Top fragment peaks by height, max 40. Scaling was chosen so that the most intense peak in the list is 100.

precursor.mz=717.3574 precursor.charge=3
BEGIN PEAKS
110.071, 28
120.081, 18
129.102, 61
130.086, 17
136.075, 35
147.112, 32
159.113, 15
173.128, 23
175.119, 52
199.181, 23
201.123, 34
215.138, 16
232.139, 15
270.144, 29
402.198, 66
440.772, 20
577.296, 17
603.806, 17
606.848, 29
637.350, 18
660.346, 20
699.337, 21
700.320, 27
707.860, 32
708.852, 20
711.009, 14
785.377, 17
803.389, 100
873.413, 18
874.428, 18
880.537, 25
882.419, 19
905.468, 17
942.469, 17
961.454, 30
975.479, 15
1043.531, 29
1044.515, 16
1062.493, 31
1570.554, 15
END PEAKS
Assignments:
175.12  y1
577.30  y5
803.39  y7
402.20  y7(2+)
874.43  y8
961.45  y9
1062.49  y10
882.42  y16(2+)
975.48  y18(2+)
201.12  b2
785.38  y7-H2O
1044.52  y10-H2O
873.41  y16-H2O(2+)
270.14  b3-H2O
173.13  a2
Proposed peptide: LSSVGSVESK[+114.0429]TSAPEATTER
Reliability: fairly confident, 90%
Lower-ranked matches: -
Monoisotopic mass: 2149.0499 Da
Share of listed intensity explained: 46%
Backbone bonds with an ion: 8 of 19
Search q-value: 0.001
Measured neutral mass: 2149.050 Da
Residues the ladder does not order: L1-S2, S3-V4, G5-K10, P14-E15, A16-E19

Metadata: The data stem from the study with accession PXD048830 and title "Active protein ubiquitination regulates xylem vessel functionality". The biological source of the sample is Arabidopsis thaliana. The sample: material: seedling; treatment: dexamethasone (DEX); dose: 10 uM; time: 6 h; medium: Murashige and Skoog medium; extract: ubiquitin remnant (K-ε-GG) peptide immunoprecipitation. Cleavage enzyme: trypsin. The spectra come from Q Exactive Plus, and fragmentation was by HCD.